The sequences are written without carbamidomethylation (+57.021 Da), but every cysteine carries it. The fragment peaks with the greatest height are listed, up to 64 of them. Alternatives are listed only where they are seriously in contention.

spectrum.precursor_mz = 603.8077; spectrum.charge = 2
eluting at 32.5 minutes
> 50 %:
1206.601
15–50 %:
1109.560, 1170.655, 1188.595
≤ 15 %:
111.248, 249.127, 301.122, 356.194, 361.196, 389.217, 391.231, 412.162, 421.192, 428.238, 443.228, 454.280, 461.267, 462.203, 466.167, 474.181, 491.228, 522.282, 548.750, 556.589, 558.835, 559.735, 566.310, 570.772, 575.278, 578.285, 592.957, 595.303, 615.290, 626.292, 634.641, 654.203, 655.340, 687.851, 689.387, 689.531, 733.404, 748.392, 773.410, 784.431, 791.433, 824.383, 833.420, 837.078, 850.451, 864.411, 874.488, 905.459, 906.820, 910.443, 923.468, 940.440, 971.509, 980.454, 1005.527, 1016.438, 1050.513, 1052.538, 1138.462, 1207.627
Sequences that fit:
- PGFGGPVFSWR, probability 0.85
Mods: none | Chemical formula: C59H79N15O13 | Precursor mass error: +2.2 ppm | Share of listed intensity explained: 12% | Backbone bonds with an ion: 6 of 10 | Taxon: Homo sapiens | Measured neutral mass: 1205.601 Da | Termini: one end was not made by the enzyme | Order taken from the database: P6-V7, F8-S9, W10-R11
Fragment annotation: y10 at 1109.560, y6-H2O at 773.410, y9 at 1052.538, y4 at 595.303, y2 at 361.196, y4-NH3 at 578.285, y6 at 791.433, y8 at 905.459

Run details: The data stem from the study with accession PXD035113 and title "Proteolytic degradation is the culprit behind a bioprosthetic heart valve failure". Sample organism: Homo sapiens. Digestion enzyme: trypsin. Acquisition was done on maXis.